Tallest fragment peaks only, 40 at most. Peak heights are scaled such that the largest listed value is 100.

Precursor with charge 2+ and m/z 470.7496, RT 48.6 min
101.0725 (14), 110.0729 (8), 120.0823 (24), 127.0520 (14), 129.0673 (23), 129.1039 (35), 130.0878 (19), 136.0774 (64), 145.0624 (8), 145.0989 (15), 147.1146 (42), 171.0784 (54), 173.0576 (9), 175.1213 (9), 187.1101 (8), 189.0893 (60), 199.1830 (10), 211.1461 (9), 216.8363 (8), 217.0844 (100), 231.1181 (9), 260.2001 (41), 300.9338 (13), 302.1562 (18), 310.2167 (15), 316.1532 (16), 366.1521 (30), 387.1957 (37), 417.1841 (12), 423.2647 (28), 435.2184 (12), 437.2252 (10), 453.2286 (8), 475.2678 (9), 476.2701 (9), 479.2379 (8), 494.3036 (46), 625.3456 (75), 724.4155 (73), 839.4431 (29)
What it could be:
1. TDVMAYLK	99%
Molecular formula: C42H69N9O13S
Matched intensity: 68%
Order not shown by the fragments: none
Labelled peaks:
  129.1039 y1-H2O
  130.0878 y1-NH3
  136.0774 imm Y
  147.1146 y1
  189.0893 a2
  217.0844 b2
  231.1181 int VM
  260.2001 y2
  302.1562 int VMA
  316.1532 b3
  366.1521 int MAY
  417.1841 int DVMA
  423.2647 y3
  479.2379 int MAYL
  494.3036 y4
  625.3456 y5
  724.4155 y6
  839.4431 y7

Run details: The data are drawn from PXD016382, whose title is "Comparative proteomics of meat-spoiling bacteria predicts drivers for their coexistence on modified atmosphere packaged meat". Experimental condition: material: bacterial cells; medium: meat simulation medium; time: exponential growth phase. The peptides result from digestion with trypsin. Setup: Q Exactive HF-X, HCD.